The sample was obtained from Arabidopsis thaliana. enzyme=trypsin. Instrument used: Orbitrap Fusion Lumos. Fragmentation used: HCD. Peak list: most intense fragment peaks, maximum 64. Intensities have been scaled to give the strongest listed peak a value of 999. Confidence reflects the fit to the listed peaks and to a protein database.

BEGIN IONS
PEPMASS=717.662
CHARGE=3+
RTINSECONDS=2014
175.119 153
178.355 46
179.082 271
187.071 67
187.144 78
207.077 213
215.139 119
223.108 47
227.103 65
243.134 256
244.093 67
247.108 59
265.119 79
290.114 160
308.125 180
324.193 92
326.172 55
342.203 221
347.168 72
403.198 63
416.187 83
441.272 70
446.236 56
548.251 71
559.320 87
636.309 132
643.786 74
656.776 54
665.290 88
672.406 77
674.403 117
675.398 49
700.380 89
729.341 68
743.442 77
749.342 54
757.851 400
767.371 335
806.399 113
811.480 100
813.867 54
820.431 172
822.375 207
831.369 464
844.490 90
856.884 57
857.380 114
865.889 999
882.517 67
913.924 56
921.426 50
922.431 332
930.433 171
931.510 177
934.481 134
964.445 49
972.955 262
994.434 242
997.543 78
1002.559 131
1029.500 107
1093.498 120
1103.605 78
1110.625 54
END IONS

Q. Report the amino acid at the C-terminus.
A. R (arginine).

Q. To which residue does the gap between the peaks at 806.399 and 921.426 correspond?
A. The residue matching the gap of 115.027 is aspartate (D), residue mass 115.027.

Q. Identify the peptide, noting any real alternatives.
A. (+43.01)-YTISEGGEGHRDWVSC(+57.02)VR (0.90)

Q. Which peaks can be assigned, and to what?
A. 865.89 = y(15)^2+ | 757.85 = y(13)^2+ | 922.43 = y(16)^2+ | 179.08 = a(1) | 972.96 = y(17)^2+ | 207.08 = b(1) | 822.38 = y(14)^2+ | 308.13 = b(2) | 290.11 = b(2)-18 | 175.12 = y(1) | 636.31 = y(10)^2+ | 215.14 = int TI | 857.38 = y(15)-17^2+ | 806.40 = y(6) | 187.14 = int TI-28 | 729.34 = y(12)^2+ | 244.09 = int EGG | 187.07 = int EG | 403.20 = b(3)-18 | 856.88 = y(15)-18^2+ | 913.92 = y(16)-17^2+ | 749.34 = y(13)-17^2+ | 813.87 = y(14)-17^2+ | 921.43 = y(7) | 964.45 = y(17)-17^2+

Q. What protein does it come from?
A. Small ribosomal subunit protein RACK1z (RACK1A, O24456), residues 140 to 157.

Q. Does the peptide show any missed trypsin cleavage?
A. Uncut after R11; total 1.

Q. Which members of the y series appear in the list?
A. y1, y6, y7, y10, y12, y13, y14, y15, y16 and y17.

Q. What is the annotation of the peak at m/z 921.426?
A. The peak at m/z 921.426 is assigned to y(7), which represents the last 7 residues (DWVSCVR), charge 1+.